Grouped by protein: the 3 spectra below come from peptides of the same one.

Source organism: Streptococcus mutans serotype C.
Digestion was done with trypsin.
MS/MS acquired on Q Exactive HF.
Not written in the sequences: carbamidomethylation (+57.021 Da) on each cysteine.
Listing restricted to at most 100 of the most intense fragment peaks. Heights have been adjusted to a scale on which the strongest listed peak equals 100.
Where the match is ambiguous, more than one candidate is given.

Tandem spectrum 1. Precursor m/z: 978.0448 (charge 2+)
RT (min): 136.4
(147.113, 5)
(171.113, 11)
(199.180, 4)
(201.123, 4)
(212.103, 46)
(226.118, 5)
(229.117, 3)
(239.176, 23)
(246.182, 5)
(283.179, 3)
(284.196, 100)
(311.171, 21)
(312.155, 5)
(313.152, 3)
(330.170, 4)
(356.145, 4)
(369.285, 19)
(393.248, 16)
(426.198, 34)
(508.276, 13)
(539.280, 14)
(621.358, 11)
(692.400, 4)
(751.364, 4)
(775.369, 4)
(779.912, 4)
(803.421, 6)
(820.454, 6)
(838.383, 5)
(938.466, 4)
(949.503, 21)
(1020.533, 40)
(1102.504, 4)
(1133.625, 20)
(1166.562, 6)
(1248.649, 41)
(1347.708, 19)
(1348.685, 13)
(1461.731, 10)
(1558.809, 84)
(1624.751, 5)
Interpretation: LGLLPNVDIAEQALDFVK - 0.99
Interpreted peaks: 147.113 = y1+ | 246.182 = y2+ | 393.248 = y3+ | 508.276 = y4+ | 621.358 = y5+ | 692.400 = y6+ | 820.454 = y7+ | 949.503 = y8+ | 1020.533 = y9+ | 1133.625 = y10+ | 1248.649 = y11+ | 1347.708 = y12+ | 1461.731 = y13+ | 1558.809 = y14+ | 779.912 = y14++ | 171.113 = b2+ | 284.196 = b3+ | 803.421 = y7-NH3+ | 201.123 = int. DI-CO | 212.103 = int. PN | 229.117 = int. DI | 311.171 = int. PNV | 426.198 = int. PNVD | 539.280 = int. PNVDI

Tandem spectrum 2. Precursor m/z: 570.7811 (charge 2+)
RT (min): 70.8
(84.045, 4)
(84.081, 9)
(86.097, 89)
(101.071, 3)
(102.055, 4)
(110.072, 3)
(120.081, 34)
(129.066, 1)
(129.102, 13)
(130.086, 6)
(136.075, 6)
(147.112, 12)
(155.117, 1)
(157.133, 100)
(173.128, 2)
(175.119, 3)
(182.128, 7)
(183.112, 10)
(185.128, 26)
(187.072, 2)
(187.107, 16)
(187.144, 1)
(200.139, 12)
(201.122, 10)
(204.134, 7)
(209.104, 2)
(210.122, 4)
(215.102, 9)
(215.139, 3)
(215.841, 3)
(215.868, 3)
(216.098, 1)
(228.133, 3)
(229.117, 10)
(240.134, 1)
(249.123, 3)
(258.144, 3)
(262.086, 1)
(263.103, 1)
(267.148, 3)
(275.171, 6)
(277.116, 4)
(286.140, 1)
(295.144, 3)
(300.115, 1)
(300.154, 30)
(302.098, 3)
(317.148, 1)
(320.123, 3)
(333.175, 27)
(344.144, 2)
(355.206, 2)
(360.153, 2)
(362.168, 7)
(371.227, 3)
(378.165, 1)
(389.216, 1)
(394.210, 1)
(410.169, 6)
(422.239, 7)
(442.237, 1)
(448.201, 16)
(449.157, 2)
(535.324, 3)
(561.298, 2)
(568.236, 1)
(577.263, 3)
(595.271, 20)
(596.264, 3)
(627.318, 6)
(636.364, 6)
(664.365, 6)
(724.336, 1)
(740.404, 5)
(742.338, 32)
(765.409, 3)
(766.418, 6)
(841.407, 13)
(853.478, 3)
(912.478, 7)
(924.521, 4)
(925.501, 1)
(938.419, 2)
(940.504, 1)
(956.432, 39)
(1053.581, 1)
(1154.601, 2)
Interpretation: AIDVFFDGEK - 0.99
Interpreted peaks: 147.112 = y1+ | 333.175 = y3+ | 448.201 = y4+ | 595.271 = y5+ | 742.338 = y6+ | 841.407 = y7+ | 956.432 = y8+ | 185.128 = b2+ | 300.154 = b3+ | 129.102 = y1-H2O+ | 130.086 = y1-NH3+ | 258.144 = y2-H2O+ | 577.263 = y5-H2O+ | 938.419 = y8-H2O+ | 157.133 = a2+ | 187.072 = int. GE | 187.107 = int. DV-CO | 201.122 = int. ID-CO | 215.102 = int. DV | 229.117 = int. ID | 263.103 = int. FD | 267.148 = int. FF-CO | 295.144 = int. FF | 302.098 = int. DGE | 320.123 = int. FDG | 362.168 = int. DVF | 394.210 = int. VFF | 410.169 = int. FFD | 84.045 = imm(E-H2O) | 84.081 = imm(K-NH3) | 86.097 = imm(L/I) | 102.055 = imm(E) | 120.081 = imm(F)

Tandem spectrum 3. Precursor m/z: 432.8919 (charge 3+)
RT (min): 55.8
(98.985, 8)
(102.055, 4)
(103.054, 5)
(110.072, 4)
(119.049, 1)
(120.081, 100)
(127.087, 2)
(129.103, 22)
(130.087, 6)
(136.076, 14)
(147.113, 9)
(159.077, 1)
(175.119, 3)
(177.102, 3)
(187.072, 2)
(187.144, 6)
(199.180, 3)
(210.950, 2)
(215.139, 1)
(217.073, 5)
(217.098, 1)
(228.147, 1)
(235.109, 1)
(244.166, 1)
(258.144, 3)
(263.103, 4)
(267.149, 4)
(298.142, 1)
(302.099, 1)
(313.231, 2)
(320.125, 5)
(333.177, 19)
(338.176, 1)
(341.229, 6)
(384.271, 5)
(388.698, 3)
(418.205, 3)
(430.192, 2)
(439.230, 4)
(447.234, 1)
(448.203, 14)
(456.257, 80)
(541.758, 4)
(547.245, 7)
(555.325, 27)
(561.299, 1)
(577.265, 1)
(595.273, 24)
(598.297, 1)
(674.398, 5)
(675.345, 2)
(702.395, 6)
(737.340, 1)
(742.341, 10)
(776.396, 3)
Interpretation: RAIDVFFDGEK - 0.99
Interpreted peaks: 147.113 = y1+ | 333.177 = y3+ | 448.203 = y4+ | 595.273 = y5+ | 298.142 = y5++ | 742.341 = y6+ | 228.147 = b2+ | 341.229 = b3+ | 456.257 = b4+ | 555.325 = b5+ | 702.395 = b6+ | 129.103 = y1-H2O+ | 130.087 = y1-NH3+ | 258.144 = y2-H2O+ | 430.192 = y4-H2O+ | 577.265 = y5-H2O+ | 439.230 = b4-NH3+ | 313.231 = a3+ | 674.398 = a6+ | 159.077 = int. GE-CO | 187.072 = int. GE | 235.109 = int. FD-CO | 263.103 = int. FD | 302.099 = int. DGE | 320.125 = int. FDG | 102.055 = imm(E) | 120.081 = imm(F)
Probable second peptide in the scan: FKGEVYILTKEEGGR (4+, m/z 432.23): 175.119 = y1+ | 418.205 = y4+ | 547.245 = y5+ | 561.299 = b5+ | 675.345 = y6+ | 776.396 = y7+

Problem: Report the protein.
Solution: pyridoxal kinase (IGS65_008065, A0AAX1K207).

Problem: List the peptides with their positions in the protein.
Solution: LGLLPNVDIAEQALDFVK (76-93), RAIDVFFDGEK (181-191), AIDVFFDGEK (182-191).

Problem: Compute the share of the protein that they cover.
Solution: 11%, that is 29 of 254 residues.